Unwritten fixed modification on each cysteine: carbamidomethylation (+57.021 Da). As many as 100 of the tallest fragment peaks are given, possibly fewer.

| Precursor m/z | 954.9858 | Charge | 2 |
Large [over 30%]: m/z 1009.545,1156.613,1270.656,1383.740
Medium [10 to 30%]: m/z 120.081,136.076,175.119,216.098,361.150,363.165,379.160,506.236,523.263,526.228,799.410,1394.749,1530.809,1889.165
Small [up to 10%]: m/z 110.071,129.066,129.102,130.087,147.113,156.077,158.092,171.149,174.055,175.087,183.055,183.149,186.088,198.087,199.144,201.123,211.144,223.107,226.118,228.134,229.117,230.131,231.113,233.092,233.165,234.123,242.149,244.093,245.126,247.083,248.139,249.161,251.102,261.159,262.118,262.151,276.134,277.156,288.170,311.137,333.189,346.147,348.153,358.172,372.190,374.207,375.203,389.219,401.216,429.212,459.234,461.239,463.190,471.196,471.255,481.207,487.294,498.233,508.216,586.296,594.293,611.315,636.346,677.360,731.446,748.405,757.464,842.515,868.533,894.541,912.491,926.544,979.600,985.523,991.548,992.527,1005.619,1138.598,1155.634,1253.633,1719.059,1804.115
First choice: YSQFINFPIYLW[Trp->Kynurenin]ASR
How sure: fairly confident
Mods: oxidation to kynurenine on W12
Error: +0.0 ppm
Backbone bonds with an ion: 13 of 14
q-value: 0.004
Fragment annotation: 175.119 [y1], 262.151 [y2], 333.189 [y3], 523.263 [y4], 636.346 [y5], 799.410 [y6], 912.491 [y7], 1009.545 [y8], 1156.613 [y9], 1270.656 [y10], 1383.740 [y11], 1530.809 [y12], 251.102 [b2], 379.160 [b3], 526.228 [b4], 158.092 [y1-17], 245.126 [y2-17], 506.236 [y4-17], 992.527 [y8-17], 1138.598 [y9-18], 1253.633 [y10-17], 233.092 [b2-18], 361.150 [b3-18], 508.216 [b4-18], 223.107 [a2], 498.233 [a4], 183.149 [PI-28 internal], 198.087 [SQ-18 internal], 211.144 [PI internal], 216.098 [SQ internal], 228.134 [IN internal], 233.165 [FI-28 internal], 234.123 [NF-28 internal], 248.139 [QF-28 internal], 249.161 [IY-28 internal], 261.159 [FI internal], 262.118 [NF internal], 276.134 [QF internal], 277.156 [IY internal], 363.165 [SQF internal], 374.207 [PIY internal], 375.203 [FIN internal], 389.219 [QFI internal], 487.294 [PIYL internal], 748.405 [PIYLW[Trp->Kynurenin]A internal], 120.081 [imm F], 136.076 [imm Y]

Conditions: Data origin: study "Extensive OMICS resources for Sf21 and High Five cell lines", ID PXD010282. Species listed for the study: Spodoptera frugiperda and Trichoplusia ni. The digesting enzyme was trypsin. Processing: isotope clusters collapsed and converted to charge 1; other peaks left as measured.